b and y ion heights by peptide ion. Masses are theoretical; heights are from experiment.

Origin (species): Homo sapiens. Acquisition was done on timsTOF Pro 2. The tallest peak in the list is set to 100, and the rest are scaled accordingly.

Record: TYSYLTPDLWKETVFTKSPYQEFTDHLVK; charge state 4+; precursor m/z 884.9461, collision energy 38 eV
```
265.118 <100> "b2"
352.150 <59> "b3"
359.265 <36> "y3"
496.324 <41> "y4"
515.214 <29> "b4"
628.298 <70> "b5"
688.846 <29> "y11^2+"
712.399 <40> "y6"
729.345 <41> "b6"
732.362 <37> "y12^2+"
749.367 <48> "b12^2+"
796.409 <36> "y13^2+"
799.891 <23> "b13^2+"
846.933 <33> "y14^2+"
849.425 <43> "b14^2+"
859.467 <26> "y7"
920.467 <74> "y15^2+"
970.002 <27> "y16^2+"
973.483 <23> "b16^2+"
988.510 <53> "y8"
1020.525 <52> "y17^2+"
1037.530 <37> "b17^2+"
1054.509 <33> "b9"
1081.046 <38> "b18^2+"
1085.047 <37> "y18^2+"
1116.568 <18> "y9"
1149.094 <48> "y19^2+"
1240.589 <27> "b10"
1242.134 <22> "y20^2+"
1279.632 <4> "y10"
1368.683 <29> "b11"
1376.684 <20> "y11"
1404.716 <60> "y23^2+"
1463.713 <31> "b24^2+"
1463.717 <16> "y12"
1497.726 <33> "b12"
1511.782 <43> "y25^2+"
```

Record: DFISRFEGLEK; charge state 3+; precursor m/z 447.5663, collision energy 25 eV
```
276.155 <55> "y2"
376.187 <26> "b3"
389.239 <41> "y3"
439.740 <59> "y7^2+"
483.256 <99> "y8^2+"
539.798 <100> "y9^2+"
575.304 <51> "y5"
613.332 <50> "y10^2+"
722.372 <35> "y6"
965.505 <45> "y8"
1065.536 <43> "b9"
```

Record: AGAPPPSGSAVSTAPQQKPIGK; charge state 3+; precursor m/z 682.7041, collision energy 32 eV
```
297.156 <52> "b4"
317.218 <60> "y3"
414.271 <49> "y4"
448.272 <100> "y8^2+"
483.790 <91> "y9^2+"
670.425 <17> "y6"
734.910 <66> "y15^2+"
798.483 <81> "y7"
826.952 <82> "y17^2+"
875.478 <100> "y18^2+"
895.536 <52> "y8"
924.005 <86> "y19^2+"
959.523 <43> "y20^2+"
1067.621 <46> "y10"
1154.653 <22> "y11"
```

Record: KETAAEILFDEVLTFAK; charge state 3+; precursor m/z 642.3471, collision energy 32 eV
```
365.218 <20> "y3"
428.742 <83> "b8^2+"
466.266 <23> "y4"
502.277 <77> "b9^2+"
535.282 <63> "y9^2+"
579.350 <41> "y5"
630.309 <100> "b6"
678.419 <34> "y6"
743.393 <90> "b7"
807.461 <63> "y7"
856.477 <86> "b8"
922.488 <31> "y8"
1069.556 <54> "y9"
1118.573 <52> "b10"
1182.641 <28> "y10"
1247.615 <11> "b11"
1346.684 <17> "b12"
```

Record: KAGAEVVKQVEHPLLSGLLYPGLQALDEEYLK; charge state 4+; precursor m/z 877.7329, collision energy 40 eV
```
260.197 <40> "y2"
423.260 <3> "y3"
655.377 <29> "b7"
681.345 <37> "y5"
687.380 <14> "b13^2+"
688.359 <100> "y12^2+"
769.891 <30> "y13^2+"
796.372 <24> "y6"
800.464 <26> "b15^2+"
872.491 <42> "b17^2+"
882.975 <14> "y15^2+"
909.456 <21> "y7"
929.033 <49> "b18^2+"
980.494 <26> "y8"
985.575 <71> "b19^2+"
1011.543 <23> "y18^2+"
1067.107 <20> "b20^2+"
1068.085 <34> "y19^2+"
1108.552 <26> "y9"
1139.642 <28> "b11"
1200.686 <30> "b23^2+"
1221.636 <27> "y10"
1249.662 <30> "y22^2+"
1276.701 <18> "b12"
1278.658 <5> "y11"
1375.710 <15> "y12"
1590.863 <3> "y28^2+"
```

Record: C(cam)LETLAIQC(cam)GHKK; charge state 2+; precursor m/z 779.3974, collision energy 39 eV
```
274.122 <42> "b2"
403.165 <39> "b3"
469.288 <21> "y4"
504.212 <80> "b4"
617.296 <51> "b5"
688.333 <20> "b6"
757.377 <61> "y6"
801.417 <46> "b7"
870.461 <32> "y7"
941.499 <60> "y8"
1054.583 <100> "y9"
1089.507 <59> "b9"
1155.630 <44> "y10"
1284.673 <56> "y11"
```

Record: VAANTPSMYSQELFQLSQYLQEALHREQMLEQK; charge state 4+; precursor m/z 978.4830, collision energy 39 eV
```
356.193 <100> "b4"
457.241 <33> "b5"
554.293 <56> "b6"
935.429 <70> "b9"
958.488 <68> "y15^2+"
1022.461 <52> "b10"
1022.518 <42> "y16^2+"
1066.034 <59> "y17^2+"
1122.576 <39> "y18^2+"
1186.605 <64> "y19^2+"
1260.139 <47> "y20^2+"
1279.562 <45> "b12"
1392.646 <50> "b13"
```

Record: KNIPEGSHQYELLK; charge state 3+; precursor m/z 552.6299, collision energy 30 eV
```
356.229 <21> "b3"
373.281 <19> "y3"
432.222 <35> "b8^2+"
496.251 <22> "b9^2+"
537.783 <36> "y9^2+"
582.325 <25> "b5"
602.304 <27> "y10^2+"
639.346 <20> "b6"
642.304 <26> "b11^2+"
650.830 <100> "y11^2+"
665.387 <20> "y5"
698.846 <27> "b12^2+"
707.372 <16> "y12^2+"
726.378 <15> "b7"
755.388 <16> "b13^2+"
764.394 <18> "y13^2+"
793.445 <19> "y6"
863.437 <24> "b8"
991.496 <15> "b9"
1074.558 <13> "y9"
1154.559 <15> "b10"
1203.600 <20> "y10"
1283.601 <15> "b11"
1300.653 <13> "y11"
```

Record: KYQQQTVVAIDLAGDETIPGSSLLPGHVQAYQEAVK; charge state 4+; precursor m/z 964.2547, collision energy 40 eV
```
292.166 <19> "b2"
420.224 <14> "b3"
438.732 <46> "b7^2+"
488.267 <23> "b8^2+"
523.785 <28> "b9^2+"
574.320 <11> "y5"
580.327 <24> "b10^2+"
637.841 <41> "b11^2+"
663.844 <29> "y12^2+"
676.341 <9> "b5"
694.383 <24> "b12^2+"
720.386 <24> "y13^2+"
729.901 <33> "b13^2+"
758.412 <28> "b14^2+"
776.928 <22> "y14^2+"
777.389 <18> "b6"
815.925 <27> "b15^2+"
820.444 <14> "y15^2+"
863.960 <28> "y16^2+"
876.457 <17> "b7"
880.447 <10> "b16^2+"
892.471 <31> "y17^2+"
930.971 <20> "b17^2+"
936.479 <16> "y8"
940.997 <100> "y18^2+"
975.526 <29> "b8"
987.513 <37> "b18^2+"
997.539 <19> "y19^2+"
1046.563 <18> "b9"
1048.063 <18> "y20^2+"
1112.584 <33> "y21^2+"
1151.582 <23> "b22^2+"
1159.647 <12> "b10"
1170.098 <32> "y22^2+"
1172.606 <14> "y10"
1198.608 <28> "y23^2+"
1229.627 <20> "y11"
1234.127 <41> "y24^2+"
1264.666 <21> "b24^2+"
1274.674 <10> "b11"
1290.669 <19> "y25^2+"
1326.680 <19> "y12"
1341.703 <5> "b26^2+"
1348.182 <13> "y26^2+"
1387.758 <4> "b12"
1459.767 <7> "b28^2+"
1515.817 <15> "b14"
```

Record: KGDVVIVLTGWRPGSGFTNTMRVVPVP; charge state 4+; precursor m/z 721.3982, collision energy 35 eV
```
301.151 <28> "b3"
312.192 <49> "y3"
400.219 <24> "b4"
412.766 <46> "b8^2+"
499.287 <38> "b5"
612.372 <25> "b6"
662.890 <46> "b12^2+"
666.430 <4> "y6"
711.417 <49> "b13^2+"
711.440 <100> "b7"
783.444 <28> "b15^2+"
797.470 <38> "y7"
824.524 <54> "b8"
885.489 <32> "b17^2+"
898.518 <24> "y8"
925.572 <16> "b9"
936.012 <34> "b18^2+"
982.593 <28> "b10"
1012.561 <26> "y9"
1030.031 <43> "y19^2+"
1086.573 <32> "y20^2+"
1113.609 <26> "y10"
1136.107 <16> "y21^2+"
1291.717 <23> "y24^2+"
```

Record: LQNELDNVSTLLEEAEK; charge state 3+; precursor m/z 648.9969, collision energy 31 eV
```
347.193 <33> "y3"
359.685 <61> "y6^2+"
416.227 <86> "y7^2+"
476.235 <90> "y4"
485.235 <53> "b4"
510.266 <61> "y9^2+"
598.320 <45> "b5"
605.278 <59> "y5"
674.336 <40> "y12^2+"
713.346 <38> "b6"
718.362 <67> "y6"
730.878 <89> "y13^2+"
827.389 <76> "b7"
831.446 <100> "y7"
926.458 <48> "b8"
932.494 <42> "y8"
1019.526 <57> "y9"
1232.637 <36> "y11"
```

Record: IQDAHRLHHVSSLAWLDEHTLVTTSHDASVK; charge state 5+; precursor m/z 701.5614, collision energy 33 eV
```
328.672 <59> "y6^2+"
357.177 <28> "b3"
404.250 <20> "y4"
417.733 <44> "b7^2+"
422.712 <47> "y8^2+"
473.235 <38> "y9^2+"
486.262 <25> "b8^2+"
519.277 <45> "y5"
522.770 <36> "y10^2+"
554.792 <61> "b9^2+"
565.273 <39> "b5"
579.312 <28> "y11^2+"
604.326 <49> "b10^2+"
629.836 <100> "y12^2+"
656.336 <38> "y6"
691.358 <28> "b12^2+"
698.365 <90> "y13^2+"
721.374 <32> "b6"
743.368 <29> "y7"
747.900 <25> "b13^2+"
762.886 <33> "y14^2+"
783.418 <46> "b14^2+"
820.400 <39> "y15^2+"
834.458 <33> "b7"
844.416 <36> "y8"
876.458 <46> "b15^2+"
876.942 <37> "y16^2+"
945.464 <60> "y9"
969.981 <30> "y17^2+"
971.517 <42> "b8"
990.514 <54> "b17^2+"
1005.500 <20> "y18^2+"
1044.532 <37> "y10"
1055.035 <23> "b18^2+"
1108.576 <13> "b9"
1157.616 <12> "y11"
1207.644 <15> "b10"
1258.664 <14> "y12"
```